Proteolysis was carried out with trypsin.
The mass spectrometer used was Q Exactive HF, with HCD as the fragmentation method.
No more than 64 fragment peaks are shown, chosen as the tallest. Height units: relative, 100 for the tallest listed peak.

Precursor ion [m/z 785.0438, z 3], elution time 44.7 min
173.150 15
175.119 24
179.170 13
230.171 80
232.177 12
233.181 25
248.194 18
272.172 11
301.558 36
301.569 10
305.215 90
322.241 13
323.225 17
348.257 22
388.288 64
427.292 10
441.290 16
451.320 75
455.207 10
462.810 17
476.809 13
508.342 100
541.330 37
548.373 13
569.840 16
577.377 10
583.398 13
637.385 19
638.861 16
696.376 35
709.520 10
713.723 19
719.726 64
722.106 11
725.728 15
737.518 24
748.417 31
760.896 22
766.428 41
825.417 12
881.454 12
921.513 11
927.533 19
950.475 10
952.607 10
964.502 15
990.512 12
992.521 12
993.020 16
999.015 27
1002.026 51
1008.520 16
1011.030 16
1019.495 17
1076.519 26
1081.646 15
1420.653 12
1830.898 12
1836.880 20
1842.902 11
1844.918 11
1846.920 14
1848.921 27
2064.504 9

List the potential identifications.
- [TMTpro]-K[TMTpro]GSAEGS[Phospho]S[Phospho]DEEGK[TMTpro], 99%

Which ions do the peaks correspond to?
y2 508.34; tag ion 305.22; y1 451.32; y4 766.43; b5++ 541.33; y4-H2O 748.42; b1 737.52; y3 637.39; b6++ 569.84; b3++ 441.29; b5 1081.65; b4++ 476.81; y5 881.45; a1 709.52; y6-H3PO4 950.48; b4 952.61

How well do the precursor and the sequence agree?
Compared with the calculated m/z (785.0429), the error amounts to +1.1 ppm.

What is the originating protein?
Hepatoma-derived growth factor (Hdgf, P51859), residues 126 to 138.

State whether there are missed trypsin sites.
1, C-terminal to K1.

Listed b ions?
b1, b3, b4, b5 and b6.